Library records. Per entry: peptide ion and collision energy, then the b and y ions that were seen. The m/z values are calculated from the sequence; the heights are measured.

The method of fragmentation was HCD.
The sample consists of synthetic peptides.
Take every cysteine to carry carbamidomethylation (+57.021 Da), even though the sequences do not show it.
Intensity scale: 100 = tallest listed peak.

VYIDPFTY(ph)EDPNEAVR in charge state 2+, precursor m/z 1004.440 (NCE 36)
175.12 10 y1
263.14 25 b2
274.19 3 y2
345.22 9 y3
474.27 2 y4
491.25 2 b4
588.31 2 y5
637.26 1 y10 2+
685.36 100 y6
710.79 1 y11 2+
759.32 5 y12 2+
800.39 9 y7
929.43 8 y8
1172.46 8 y9
1273.51 9 y10
1420.57 4 b11
1517.63 8 y12

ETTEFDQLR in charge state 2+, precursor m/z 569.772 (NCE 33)
175.12 29 y1
231.10 20 b2
288.20 10 y2
416.26 36 y3
531.29 54 y4
678.36 100 y5
807.40 45 y6
908.45 46 y7
1009.49 3 y8

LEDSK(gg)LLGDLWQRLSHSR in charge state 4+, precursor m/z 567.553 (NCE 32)
175.12 5 y1
243.13 13 b2
358.16 3 b3
400.71 1 b6 2+
442.25 4 y7 2+
445.19 4 b4
452.24 1 y11 3+
486.24 2 y4
489.93 1 y12 3+
535.29 14 y8 2+
591.83 26 y9 2+
599.33 3 y5
608.34 3 y14 3+
637.35 2 y15 3+
649.34 13 y10 2+
675.69 3 y16 3+
677.85 100 y11 2+
687.33 4 b5
718.71 2 y17 3+
734.39 56 y12 2+
790.94 26 y13 2+
800.41 9 b6
912.01 1 y14 2+

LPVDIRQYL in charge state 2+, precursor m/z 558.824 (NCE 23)
132.10 4 y1
211.14 10 b2
295.17 2 y2
310.21 5 b3
411.75 1 b7 2+
425.24 5 b4
453.76 3 y7 2+
493.28 14 b8 2+
502.28 100 y8 2+
538.32 1 b5
579.32 4 y4
692.41 7 y5
694.42 1 b6
807.44 21 y6
822.48 2 b7
906.50 23 y7
985.55 2 b8
1003.56 12 y8

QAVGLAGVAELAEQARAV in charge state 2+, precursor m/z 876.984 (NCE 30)
200.10 37 b2
299.17 54 b3
356.19 18 b4
416.26 10 y4
469.28 23 b5
540.31 15 b6
544.32 14 y5
673.36 19 y6
744.40 28 y7
857.48 26 y8
986.53 38 y9
1057.56 84 y10
1156.63 15 y11
1213.65 100 y12
1284.69 76 y13
1454.80 26 y15

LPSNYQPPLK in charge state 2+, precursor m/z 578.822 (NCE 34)
147.11 32 y1
211.14 8 b2
260.20 4 y2
357.25 9 y3
412.22 4 b4
454.30 100 y4
522.28 62 y9 2+
582.36 9 y5
703.34 5 b6
745.42 16 y6
859.47 25 y7
946.50 59 y8
1010.53 4 b9
1043.55 16 y9

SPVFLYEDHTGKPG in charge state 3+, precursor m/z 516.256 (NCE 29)
173.09 100 y2
185.09 57 b2
284.16 32 b3
298.66 8 y6 2+
301.19 4 y3
356.17 12 y7 2+
358.21 7 y4
420.70 8 y8 2+
431.23 10 b4
459.26 13 y5
502.23 52 y9 2+
544.31 4 b5
558.77 54 y10 2+
595.28 3 b10 2+
596.32 9 y6
623.79 8 b11 2+
632.30 100 y11 2+
681.84 41 y12 2+
711.34 10 y7
730.36 5 y13 2+
840.38 16 y8
1003.45 23 y9
1116.53 9 y10

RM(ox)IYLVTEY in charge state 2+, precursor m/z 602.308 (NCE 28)
182.08 68 y1
290.65 6 b4 2+
311.12 13 y2
347.19 10 b5 2+
396.73 7 b6 2+
412.17 18 y3
417.23 3 b3
447.25 14 b7 2+
580.29 18 b4
693.38 67 b5
792.44 100 b6
893.49 51 b7
1022.53 49 b8

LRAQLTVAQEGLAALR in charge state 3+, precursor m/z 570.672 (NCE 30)
175.12 9 y1
270.19 1 b2
288.20 7 y2
291.69 2 b5 2+
342.21 15 b6 2+
359.24 21 y3
391.75 9 b7 2+
427.27 11 b8 2+
429.25 2 y8 2+
430.28 46 y4
469.29 10 b4
491.30 3 b9 2+
543.36 18 y5
555.82 10 b10 2+
582.37 14 b5
584.33 3 b11 2+
600.38 100 y6
683.42 38 b6
729.43 71 y7
782.49 59 b7
853.53 39 b8
857.48 42 y8
928.52 28 y9
981.58 13 b9
1027.59 4 y10
1110.63 1 b10
1167.65 8 b11